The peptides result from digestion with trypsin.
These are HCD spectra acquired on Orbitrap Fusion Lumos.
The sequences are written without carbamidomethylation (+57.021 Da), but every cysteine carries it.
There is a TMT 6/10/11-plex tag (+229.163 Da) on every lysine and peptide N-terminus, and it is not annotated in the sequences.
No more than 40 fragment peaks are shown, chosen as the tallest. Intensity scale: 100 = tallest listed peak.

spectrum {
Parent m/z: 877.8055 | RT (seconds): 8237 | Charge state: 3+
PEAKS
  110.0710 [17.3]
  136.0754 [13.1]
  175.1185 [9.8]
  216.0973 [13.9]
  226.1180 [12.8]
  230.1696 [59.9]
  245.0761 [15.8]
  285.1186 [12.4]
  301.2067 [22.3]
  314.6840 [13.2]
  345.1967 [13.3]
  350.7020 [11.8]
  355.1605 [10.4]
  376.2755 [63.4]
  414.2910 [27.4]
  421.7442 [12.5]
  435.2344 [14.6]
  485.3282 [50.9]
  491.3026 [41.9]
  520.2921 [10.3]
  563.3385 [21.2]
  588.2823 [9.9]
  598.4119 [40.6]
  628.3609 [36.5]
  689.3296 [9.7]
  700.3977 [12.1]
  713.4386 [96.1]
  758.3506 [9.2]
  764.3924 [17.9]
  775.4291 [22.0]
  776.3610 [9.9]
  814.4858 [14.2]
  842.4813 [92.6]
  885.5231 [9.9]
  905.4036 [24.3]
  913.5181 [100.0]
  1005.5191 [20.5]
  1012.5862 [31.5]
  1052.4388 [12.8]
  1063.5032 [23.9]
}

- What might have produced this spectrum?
  ALALDEAVSQSAQITEFHDK - 0.99

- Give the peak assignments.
  y1 376.2755, y2 491.3026, y3 628.3609, y3^2 314.6840, y4 775.4291, y6 1005.5191, b1 301.2067, b2 414.2910, b3 485.3282, b4 598.4119, b5 713.4386, b6 842.4813, b7 913.5181, b8 1012.5862, a6 814.4858, a7 885.5231, internal SQ 216.0973, internal DE 245.0761, Imm-H 110.0710, whole tag 230.1696

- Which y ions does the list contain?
  y1, y2, y3, y4 and y6.

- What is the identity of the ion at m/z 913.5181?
  For m/z 913.5181, the assignment is b7: the first 7 residues (ALALDEA), charge 1+.

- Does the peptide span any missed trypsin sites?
  No site was missed.